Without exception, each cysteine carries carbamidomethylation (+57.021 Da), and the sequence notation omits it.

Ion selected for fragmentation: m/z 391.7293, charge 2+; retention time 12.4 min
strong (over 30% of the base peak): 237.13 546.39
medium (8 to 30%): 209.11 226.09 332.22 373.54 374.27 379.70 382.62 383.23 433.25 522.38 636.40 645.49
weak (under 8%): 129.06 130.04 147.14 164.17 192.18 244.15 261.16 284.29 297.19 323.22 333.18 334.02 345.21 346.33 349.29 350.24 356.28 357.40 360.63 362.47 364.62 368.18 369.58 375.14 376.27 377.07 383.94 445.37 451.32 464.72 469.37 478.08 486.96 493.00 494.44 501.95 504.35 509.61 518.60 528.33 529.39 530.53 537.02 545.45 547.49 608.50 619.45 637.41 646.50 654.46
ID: HVITANK
How sure: high, 99%
Modifications: none; Chemical formula: C34H59N11O10; Theoretical neutral mass: 781.4446 Da; Precursor error: -0.8 ppm; Matched intensity: 66%; Bonds covered: 6 of 6; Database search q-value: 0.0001; Taxon: Staphylococcus aureus; Order not fixed by the main ion series: none
Ions assigned: [(147.14, "y1+"), (209.11, "a2+"), (226.09, "b4++"), (237.13, "b2+"), (244.15, "y2-NH3+"), (261.16, "y2+"), (323.22, "y6++"), (332.22, "y3+ or b3-H2O+"), (350.24, "b3+"), (382.62, "precursor-H2O++"), (433.25, "y4+"), (451.32, "b4+"), (504.35, "b5-H2O+"), (522.38, "b5+"), (528.33, "y5-H2O+"), (546.39, "y5+"), (547.49, "y5+ 13C"), (636.40, "b6+"), (645.49, "y6+"), (646.50, "y6+ 13C")]

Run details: Sample species: Staphylococcus aureus subsp. aureus str. Newman. Protease for the digest: trypsin. Fragmented using CID. Fragment masses are of low resolution, good to about 0.5 m/z.